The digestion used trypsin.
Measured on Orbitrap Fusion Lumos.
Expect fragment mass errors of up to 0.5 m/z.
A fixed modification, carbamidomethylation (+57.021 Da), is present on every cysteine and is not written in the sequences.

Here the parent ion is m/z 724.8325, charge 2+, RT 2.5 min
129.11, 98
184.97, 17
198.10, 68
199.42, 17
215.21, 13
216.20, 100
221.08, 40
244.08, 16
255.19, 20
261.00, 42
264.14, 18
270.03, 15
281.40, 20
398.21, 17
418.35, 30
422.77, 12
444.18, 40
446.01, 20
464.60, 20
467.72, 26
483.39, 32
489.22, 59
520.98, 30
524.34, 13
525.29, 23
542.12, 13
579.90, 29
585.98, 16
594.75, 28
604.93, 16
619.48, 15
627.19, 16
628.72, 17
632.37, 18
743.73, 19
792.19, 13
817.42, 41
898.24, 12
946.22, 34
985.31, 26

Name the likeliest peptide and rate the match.
SKTFPACDGSHNK (almost certain, 99%)

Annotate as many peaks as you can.
y1-H2O at 129.11, b2-H2O at 198.10, b2 at 216.20, y2-NH3 at 244.08, y2 at 261.00, y3 at 398.21, y5-H2O at 524.34, y5-NH3 at 525.29, y5 at 542.12, b6 at 632.37, b7 at 792.19, y7 at 817.42, y9 at 985.31